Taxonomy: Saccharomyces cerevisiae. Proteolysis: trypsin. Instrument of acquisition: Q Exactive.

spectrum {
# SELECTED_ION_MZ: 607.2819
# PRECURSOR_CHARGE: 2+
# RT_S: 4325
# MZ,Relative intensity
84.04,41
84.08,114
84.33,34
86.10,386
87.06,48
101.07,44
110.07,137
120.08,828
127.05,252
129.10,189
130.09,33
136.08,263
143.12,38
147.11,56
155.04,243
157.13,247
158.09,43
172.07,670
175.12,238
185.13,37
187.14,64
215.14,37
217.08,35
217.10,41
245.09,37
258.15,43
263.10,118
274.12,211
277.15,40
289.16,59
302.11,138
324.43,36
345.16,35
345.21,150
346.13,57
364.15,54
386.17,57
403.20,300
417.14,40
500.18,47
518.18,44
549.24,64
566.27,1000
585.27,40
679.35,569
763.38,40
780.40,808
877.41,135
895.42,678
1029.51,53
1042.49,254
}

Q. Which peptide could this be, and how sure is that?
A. GNFDTLYNNR, firm

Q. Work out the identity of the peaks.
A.
566.27,y4
120.08,immonium F
780.40,y6
895.42,y7
172.07,b2
679.35,y5
86.10,immonium L/I
403.20,y3
136.08,immonium Y
1042.49,y8
155.04,b2-NH3
175.12,y1
302.11,b3-NH3
877.41,y7-H2O
263.10,internal-FD
549.24,y4-NH3
187.14,internal-TL-CO
289.16,y2
386.17,y3-NH3
364.15,internal-FDT
87.06,immonium N
518.18,b5-NH3
158.09,y1-NH3
277.15,internal-LY
417.14,b4-NH3
215.14,internal-TL
217.08,internal-DT

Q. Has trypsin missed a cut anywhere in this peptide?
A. No missed sites.

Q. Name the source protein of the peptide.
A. Alpha-factor-transporting ATPase (STE6, P12866), residues 1269 to 1278.

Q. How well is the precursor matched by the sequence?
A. Calc. m/z 607.2835, error -2.6 ppm.

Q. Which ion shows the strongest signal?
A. m/z: 566.27 | Ion: y4 | Description: the last 4 residues (YNNR), charge 1+